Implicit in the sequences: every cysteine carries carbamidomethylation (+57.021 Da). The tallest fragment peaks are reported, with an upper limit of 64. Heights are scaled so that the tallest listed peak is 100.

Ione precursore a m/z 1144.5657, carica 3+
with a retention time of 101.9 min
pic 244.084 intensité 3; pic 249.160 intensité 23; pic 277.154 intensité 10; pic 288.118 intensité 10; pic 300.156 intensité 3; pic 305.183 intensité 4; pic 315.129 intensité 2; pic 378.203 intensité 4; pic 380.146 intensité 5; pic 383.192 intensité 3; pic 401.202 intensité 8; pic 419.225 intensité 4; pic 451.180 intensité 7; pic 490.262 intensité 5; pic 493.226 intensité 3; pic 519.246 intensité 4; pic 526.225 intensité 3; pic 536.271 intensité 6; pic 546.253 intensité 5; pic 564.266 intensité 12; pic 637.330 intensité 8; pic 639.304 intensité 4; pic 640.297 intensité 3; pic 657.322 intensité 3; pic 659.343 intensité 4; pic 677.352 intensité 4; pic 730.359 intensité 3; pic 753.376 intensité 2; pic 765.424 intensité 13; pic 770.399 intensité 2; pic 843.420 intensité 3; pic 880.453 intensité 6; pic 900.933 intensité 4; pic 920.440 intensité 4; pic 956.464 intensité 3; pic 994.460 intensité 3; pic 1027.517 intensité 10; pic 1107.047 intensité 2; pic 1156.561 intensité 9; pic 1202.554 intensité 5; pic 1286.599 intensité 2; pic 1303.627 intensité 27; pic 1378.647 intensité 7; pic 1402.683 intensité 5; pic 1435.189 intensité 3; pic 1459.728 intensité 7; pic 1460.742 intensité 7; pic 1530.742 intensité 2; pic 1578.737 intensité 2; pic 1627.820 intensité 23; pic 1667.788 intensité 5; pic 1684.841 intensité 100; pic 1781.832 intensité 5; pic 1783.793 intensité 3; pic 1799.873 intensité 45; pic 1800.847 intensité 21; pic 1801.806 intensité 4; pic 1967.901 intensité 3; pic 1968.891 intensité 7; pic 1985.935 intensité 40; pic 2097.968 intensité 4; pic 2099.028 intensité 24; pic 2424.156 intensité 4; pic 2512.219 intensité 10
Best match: LYTDAINEAQTILWN[Deamidated]GPAGVFEFDKFANGTK
Probability: 0.95
Mods: deamidation on N15
From protein: Phosphoglycerate kinase (SMACR_03048, A0A8S8ZW14)
Location: 323-353
Protein's organism: Sordaria macrospora
Peak identities:
1684.841 y(16)+
1799.873 y(17)+
1985.935 y(18)+
1303.627 y(11)+
2099.028 y(19)+
249.160 a(2)+
1627.820 y(15)+
765.424 y(7)+
564.266 b(5)+
1027.517 y(9)+
288.118 internal TDA
2512.219 y(23)+
277.154 b(2)+
1156.561 y(10)+
637.330 y(6)+
401.202 internal TDAI
1968.891 y(18)-NH3+
1460.742 y(13)+ isotope
451.180 internal YTDA
1459.728 y(13)+
880.453 y(8)+
536.271 a(5)+
1667.788 y(16)-NH3+
1781.832 y(17)-H2O+
490.262 y(5)+
1202.554 b(11)-H2O+
380.146 internal YTD
546.253 b(5)-H2O+
1402.683 y(12)+
920.440 b(8)+
677.352 b(6)+
2424.156 y(22)-NH3+
305.183 y(3)+
659.343 b(6)-H2O+
419.225 y(4)+
378.203 b(3)+
730.359 y(13)++
300.156 internal DAI
493.226 b(4)+
1967.901 y(18)-H2O+
1530.742 y(14)+
1286.599 y(11)-NH3+
315.129 internal NEA

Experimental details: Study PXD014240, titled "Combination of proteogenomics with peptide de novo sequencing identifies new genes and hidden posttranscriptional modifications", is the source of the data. organism=Sordaria macrospora. Sample conditions: strain: R19027 (wild type); genotype: wild type; genome: PRJNA391581; material: mycelium; time: 7 days; medium: BMM liquid medium; method: trypsin digestion, pH 8. Peptides were produced with trypsin as the protease.